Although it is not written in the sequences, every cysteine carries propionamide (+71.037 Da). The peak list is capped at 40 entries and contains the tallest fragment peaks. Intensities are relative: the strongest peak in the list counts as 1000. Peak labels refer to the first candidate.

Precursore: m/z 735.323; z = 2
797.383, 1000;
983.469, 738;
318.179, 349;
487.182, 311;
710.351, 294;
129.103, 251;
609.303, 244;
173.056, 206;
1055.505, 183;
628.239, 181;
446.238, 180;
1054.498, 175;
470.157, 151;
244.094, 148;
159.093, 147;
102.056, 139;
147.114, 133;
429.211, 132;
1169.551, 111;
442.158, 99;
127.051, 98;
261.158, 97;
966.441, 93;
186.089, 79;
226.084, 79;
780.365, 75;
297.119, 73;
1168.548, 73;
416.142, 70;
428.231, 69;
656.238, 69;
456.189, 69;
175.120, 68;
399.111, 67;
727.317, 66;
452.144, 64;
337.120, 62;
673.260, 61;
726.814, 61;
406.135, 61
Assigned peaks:
y(1) +K: 147.114
y(2) +N: 261.158
y(3) +G: 318.179
y(4) +Q: 446.238
y(5) +Y: 609.303
y(6) +T: 710.351
y(7) +S: 797.383
y(8) +W: 983.469
y(9) +A: 1054.498
y(10) +N: 1168.548
b(2) +GD: 173.056
b(4) +EN: 416.142
b(5) +A: 487.182
b(6) +W: 673.260
y(1)-H2O: 129.103
y(4)-H2O: 428.231
y(4)-NH3: 429.211
y(7)-NH3: 780.365
y(8)-NH3: 966.441
b(4)-NH3: 399.111
b(5)-NH3: 470.157
b(6)-NH3: 656.238
p-NH3(2+): 726.814
internal NA: 186.089
internal EN-H2O: 226.084
internal EN: 244.094
imm(E): 102.056
imm(W): 159.093
p-NH3(2+) isotope: 727.317
y(9) isotope: 1055.505
Potential peptides: {"GDENAWSTYQGNK": "99%"}
Mods: none
Formula: C62H88N18O24
Calculated mass: 1468.6219 Da
Share of listed intensity explained: 87%
Cleavages seen: 11 of 12
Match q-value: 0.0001
Measured neutral mass: 1468.631 Da
Order taken from the database: G1-D2

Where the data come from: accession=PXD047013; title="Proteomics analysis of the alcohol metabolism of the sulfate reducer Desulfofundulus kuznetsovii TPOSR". The sample derives from Desulfofundulus sp. TPOSR. Recorded for this sample: strain: TPOSR (DSM 110707); genome: GCF_011393055.1; material: cells; treatment: lactate (20 mM) as electron donor; time: mid-exponential phase. Proteins were cut into peptides with trypsin. Instrument: Orbitrap Exploris 480, HCD.